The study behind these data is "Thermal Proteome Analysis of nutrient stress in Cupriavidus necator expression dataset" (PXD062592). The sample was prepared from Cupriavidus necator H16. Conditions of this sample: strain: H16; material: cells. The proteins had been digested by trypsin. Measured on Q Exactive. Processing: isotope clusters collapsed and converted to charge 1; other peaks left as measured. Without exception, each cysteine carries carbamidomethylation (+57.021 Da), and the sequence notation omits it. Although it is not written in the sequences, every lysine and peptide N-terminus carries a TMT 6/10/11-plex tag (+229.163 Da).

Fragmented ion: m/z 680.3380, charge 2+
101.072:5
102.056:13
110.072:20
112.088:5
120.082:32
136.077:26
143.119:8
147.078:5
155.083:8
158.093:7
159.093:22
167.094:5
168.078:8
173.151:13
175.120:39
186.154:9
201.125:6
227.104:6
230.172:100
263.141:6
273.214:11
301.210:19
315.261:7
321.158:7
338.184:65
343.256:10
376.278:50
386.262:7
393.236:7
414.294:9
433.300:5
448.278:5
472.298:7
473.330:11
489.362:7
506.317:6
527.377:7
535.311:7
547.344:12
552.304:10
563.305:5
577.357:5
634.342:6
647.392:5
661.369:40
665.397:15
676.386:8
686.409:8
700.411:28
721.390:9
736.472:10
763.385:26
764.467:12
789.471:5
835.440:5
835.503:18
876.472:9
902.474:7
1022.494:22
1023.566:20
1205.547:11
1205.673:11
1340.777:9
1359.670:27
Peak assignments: 175.120 is y1; 338.184 is y2; 301.210 is b1; 448.278 is b2; 535.311 is b3; 721.390 is b4; 1022.494 is b6; 158.093 is y1-NH3; 321.158 is y2-NH3; 273.214 is a1; 1359.670 is prec; 112.088 is immonium R-NH3; 120.082 is immonium F; 136.077 is immonium Y; 159.093 is immonium W; 230.172 is intact tag
Plausible peptides: {"AFSWWDYR": "almost certain, 99%"}
PTMs: only the fixed ones
Chemical formula: C64[13C]4H87N14[15N]O15
Calculated mass: 1358.6611 Da
Precursor mass error: +0.3 ppm
Explained intensity: 43%
Bonds covered: 6 of 7
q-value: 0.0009
From protein: Exodeoxyribonuclease III (xth, Q0KBW7)
Location: 216-223
Protein's organism: Cupriavidus necator
Measured neutral mass: 1358.661 Da